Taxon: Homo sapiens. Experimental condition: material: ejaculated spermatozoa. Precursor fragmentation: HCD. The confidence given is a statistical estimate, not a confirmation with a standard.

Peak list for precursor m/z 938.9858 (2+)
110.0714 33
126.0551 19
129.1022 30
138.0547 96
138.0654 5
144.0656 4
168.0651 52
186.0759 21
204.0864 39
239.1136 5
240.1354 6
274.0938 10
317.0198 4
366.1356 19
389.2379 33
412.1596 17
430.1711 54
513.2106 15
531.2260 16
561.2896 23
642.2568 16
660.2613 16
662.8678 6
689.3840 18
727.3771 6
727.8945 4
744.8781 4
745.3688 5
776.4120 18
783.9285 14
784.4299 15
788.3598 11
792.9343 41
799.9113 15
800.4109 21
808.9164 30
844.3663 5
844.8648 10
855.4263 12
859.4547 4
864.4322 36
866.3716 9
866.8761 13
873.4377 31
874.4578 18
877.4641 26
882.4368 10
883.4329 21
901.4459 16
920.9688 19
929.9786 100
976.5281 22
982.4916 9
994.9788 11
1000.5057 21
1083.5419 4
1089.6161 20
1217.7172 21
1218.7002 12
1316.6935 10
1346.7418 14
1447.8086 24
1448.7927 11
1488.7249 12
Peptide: EYHTEKLVTSKGDKEL 0.99
Modified residues: none; Theoretical neutral mass: 1875.9578 Da; Error: -0.4 ppm; Backbone bonds with an ion: 14 of 15; Organism: Homo sapiens; Neutral mass: 1875.957 Da
Fragment matches: immonium H (110.07), int(HT) (239.11), y3 (389.24), b3-H2O (412.16), b3 (430.17), b4-H2O (513.21), b4 (531.23), y5 (561.29), b5-H2O (642.26), b5 (660.26), y6 (689.38), b13++ (744.88), y7 (776.41), y14-H2O++ (783.93), y14-NH3++ (784.43), b6 (788.36), y14++ (792.93), b14-H2O++ (799.91), b14-NH3++ (800.41), b14++ (808.92), y8-H2O (859.45), b15-H2O++ (864.43), b15++ (873.44), y15++ (874.46), y8 (877.46), b7-H2O (883.43), b7 (901.45), p-H2O++ (929.98), y9 (976.53), b8-H2O (982.49), b8 (1000.51), b9-H2O (1083.54), y10 (1089.62), y11 (1217.72), b11 (1316.69), y12 (1346.74), y13 (1447.81), b13 (1488.72)